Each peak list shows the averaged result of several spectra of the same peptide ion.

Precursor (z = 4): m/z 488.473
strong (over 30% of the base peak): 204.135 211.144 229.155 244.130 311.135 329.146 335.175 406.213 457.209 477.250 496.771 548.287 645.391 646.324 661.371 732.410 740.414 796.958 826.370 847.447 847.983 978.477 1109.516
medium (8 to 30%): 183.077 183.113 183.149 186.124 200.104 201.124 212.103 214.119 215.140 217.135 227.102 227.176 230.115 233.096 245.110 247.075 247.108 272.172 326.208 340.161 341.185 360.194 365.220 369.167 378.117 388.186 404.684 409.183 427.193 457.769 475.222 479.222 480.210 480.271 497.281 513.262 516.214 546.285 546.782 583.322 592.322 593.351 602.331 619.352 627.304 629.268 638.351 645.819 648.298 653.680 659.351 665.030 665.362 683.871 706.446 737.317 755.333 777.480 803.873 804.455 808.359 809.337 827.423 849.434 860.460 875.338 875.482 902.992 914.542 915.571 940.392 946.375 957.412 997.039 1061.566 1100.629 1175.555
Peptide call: EAQPAGNSAM[+15.9949]MDALAAAMGK - moderate, 70% / EAQPAGNSAMM[+15.9949]DALAAAMGK - very low, 25%
These differ only in where the modification sits.
Protein's organism: Escherichia coli
Assignments, taking the likeliest candidate:
548.287 → y(6)
477.250 → y(5)
978.477 → y(10)
732.410 → y(8)
311.135 → b(3)-18
661.371 → y(7)
406.213 → y(4)
335.175 → y(3)
204.135 → y(2)
826.370 → b(9)
329.146 → b(3)
340.161 → internal PAGN
186.124 → y(2)-18
183.077 → b(2)-18
214.119 → internal AAA
809.337 → b(9)-17
479.222 → b(5)-18
737.317 → b(8)-18
808.359 → b(9)-18
755.333 → b(8)
427.193 → internal PAGNS
480.210 → b(5)-17

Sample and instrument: The sample was prepared from Escherichia coli. The spectra were recorded with HCD fragmentation.